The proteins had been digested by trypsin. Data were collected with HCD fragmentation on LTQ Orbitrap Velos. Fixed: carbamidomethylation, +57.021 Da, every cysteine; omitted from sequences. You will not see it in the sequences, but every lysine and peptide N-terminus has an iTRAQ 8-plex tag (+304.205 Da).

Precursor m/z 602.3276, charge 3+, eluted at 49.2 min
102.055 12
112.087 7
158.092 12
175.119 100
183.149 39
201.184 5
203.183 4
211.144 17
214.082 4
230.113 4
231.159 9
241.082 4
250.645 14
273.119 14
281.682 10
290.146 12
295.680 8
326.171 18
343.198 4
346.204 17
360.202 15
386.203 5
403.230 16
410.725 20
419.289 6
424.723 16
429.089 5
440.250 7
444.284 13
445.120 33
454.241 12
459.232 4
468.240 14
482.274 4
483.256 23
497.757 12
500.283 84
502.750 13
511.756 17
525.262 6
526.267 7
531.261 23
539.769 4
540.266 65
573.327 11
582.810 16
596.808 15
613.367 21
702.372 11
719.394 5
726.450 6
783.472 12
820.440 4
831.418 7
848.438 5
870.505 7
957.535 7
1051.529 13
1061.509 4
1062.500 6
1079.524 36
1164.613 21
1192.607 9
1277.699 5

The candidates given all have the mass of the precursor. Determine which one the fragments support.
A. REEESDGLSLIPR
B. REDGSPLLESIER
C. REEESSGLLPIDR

C, REEESSGLLPIDR. How many b and y ions does each candidate match? 10 for A, 3 for B and 22 for C.

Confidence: 0.99
Peak labels: y1 175.119, y4 500.283, b7^2 540.266, int LP-CO 183.149, b7 1079.524, y4-NH3 483.256, b7-H2O^2 531.261, a8 1164.613, y5 613.367, int PID 326.171, b6^2 511.756, int LP 211.144, b4^2 424.723, y3 403.230, b3^2 360.202, b8^2 596.808, y2-NH3 273.119, y4^2 250.645, b5^2 468.240, b6-H2O^2 502.750, a7 1051.529, imm E 102.055, y7 783.472, y2 290.146, y1-NH3 158.092, b2-NH3 573.327, b3-NH3 702.372, b8 1192.607, b1^2 231.159, b2^2 295.680, y8 870.505, imm R-NH3 112.087, y9 957.535, b4-NH3 831.418, b7-NH3 1062.500, y6 726.450, b3 719.394, y3-NH3 386.203, b4 848.438, a4 820.440, b5-H2O^2 459.232, b7-H2O 1061.509, y4-H2O 482.274